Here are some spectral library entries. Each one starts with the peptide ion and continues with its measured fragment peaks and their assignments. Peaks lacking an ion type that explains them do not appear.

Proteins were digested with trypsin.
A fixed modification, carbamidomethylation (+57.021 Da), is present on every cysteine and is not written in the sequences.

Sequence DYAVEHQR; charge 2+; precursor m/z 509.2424
72.081 / 0.35 [V immonium]
101.071 / 0.06 [Q immonium]
102.055 / 0.06 [E immonium]
110.071 / 0.53 [H immonium]
136.076 / 0.29 [Y immonium]
143.118 / 0.18 [AV-CO internal]
171.113 / 0.12 [AV internal]
175.119 / 0.34 [y(1)]
201.123 / 0.15 [VE-CO internal]
229.118 / 0.06 [VE internal]
251.102 / 1.00 [a(2)]
279.097 / 0.51 [b(2)]
303.176 / 0.08 [y(2)]
334.678 / 0.13 [y(5) 2+]
350.133 / 0.37 [b(3)]
370.195 / 0.32 [y(6) 2+]
440.234 / 0.24 [y(3)]
451.727 / 0.10 [y(7) 2+]
500.728 / 0.06 [precursor-NH3 2+]
569.279 / 0.49 [y(4)]
668.346 / 0.37 [y(5)]
739.385 / 0.49 [y(6)]
Certainty: 99%

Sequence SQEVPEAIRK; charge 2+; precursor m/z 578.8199
84.081 / 0.08 [K-NH3 immonium]
86.097 / 0.08 [L/I immonium]
102.055 / 0.01 [E immonium]
129.102 / 0.16 [y(1)-H2O]
129.112 / 0.01 [R immonium]
130.086 / 0.04 [y(1)-NH3]
147.113 / 0.11 [y(1)]
188.103 / 0.03 [a(2)]
198.087 / 0.01 [b(2)-H2O]
199.072 / 0.07 [b(2)-NH3]
201.123 / 0.09 [EV-CO internal]
216.098 / 0.55 [b(2)]
229.119 / 0.03 [EV internal]
328.114 / 0.08 [b(3)-NH3]
345.140 / 0.64 [b(3)]
357.219 / 0.06 [y(6) 2+]
416.212 / 0.05 [a(4)]
427.183 / 0.05 [b(4)-NH3]
444.209 / 0.09 [b(4)]
487.334 / 0.05 [y(4)]
526.303 / 0.23 [y(9)-H2O 2+]
570.302 / 0.01 [precursor-NH3 2+]
616.379 / 0.03 [y(5)]
696.401 / 0.03 [y(6)-NH3]
713.430 / 1.00 [y(6)]
812.500 / 0.13 [y(7)]
923.528 / 0.01 [y(8)-H2O]
941.541 / 0.24 [y(8)]
Certainty: 99%

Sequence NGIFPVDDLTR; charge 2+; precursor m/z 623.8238
86.097 / 1.00 [L/I immonium]
87.056 / 0.04 [a(1)]
120.081 / 0.36 [F immonium]
143.118 / 0.08 [GI-CO internal]
144.077 / 0.05 [a(2)]
169.133 / 0.05 [PV-CO internal]
171.113 / 0.05 [GI internal]
172.072 / 0.38 [b(2)]
175.119 / 0.13 [y(1)]
187.144 / 0.07 [LT-CO internal]
197.129 / 0.06 [PV internal]
201.123 / 0.06 [DL-CO internal]
215.139 / 0.08 [LT internal]
217.135 / 0.04 [FP-CO internal]
229.118 / 0.03 [DL internal]
245.128 / 0.03 [FP internal]
257.161 / 0.09 [a(3)]
267.145 / 0.04 [b(3)-H2O]
268.128 / 0.05 [b(3)-NH3]
285.156 / 0.54 [b(3)]
389.252 / 0.06 [y(3)]
408.217 / 0.15 [y(7) 2+]
481.753 / 0.08 [y(8) 2+]
504.278 / 0.07 [y(4)]
619.305 / 0.07 [y(5)]
718.374 / 0.05 [y(6)]
815.426 / 0.60 [y(7)]
944.477 / 0.03 [y(8)-H2O]
962.494 / 0.45 [y(8)]
Certainty: 99%

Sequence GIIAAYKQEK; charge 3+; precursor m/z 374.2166
84.045 / 0.04 [E-H2O immonium]
84.081 / 0.16 [K-NH3 immonium]
86.097 / 1.00 [L/I immonium]
115.087 / 0.06 [AA-CO internal]
129.102 / 0.34 [y(1)-H2O]
130.086 / 0.10 [y(1)-NH3]
136.076 / 0.12 [Y immonium]
143.081 / 0.05 [AA internal]
143.118 / 0.92 [a(2)]
147.113 / 0.19 [y(1)]
157.133 / 0.22 [IA-CO internal]
171.113 / 0.10 [b(2)]
185.129 / 0.19 [IA internal]
199.179 / 0.07 [II-CO internal]
227.175 / 0.02 [II internal]
256.165 / 0.05 [IAA internal]
348.188 / 0.08 [y(5) 2+]
383.708 / 0.13 [y(6) 2+]
386.202 / 0.02 [y(3)-H2O]
387.189 / 0.02 [y(3)-NH3]
404.214 / 0.04 [y(3)]
419.227 / 0.28 [y(7) 2+]
475.769 / 0.17 [y(8) 2+]
532.309 / 0.09 [y(4)]
695.371 / 0.11 [y(5)]
766.410 / 0.18 [y(6)]
837.447 / 0.12 [y(7)]
Certainty: 99%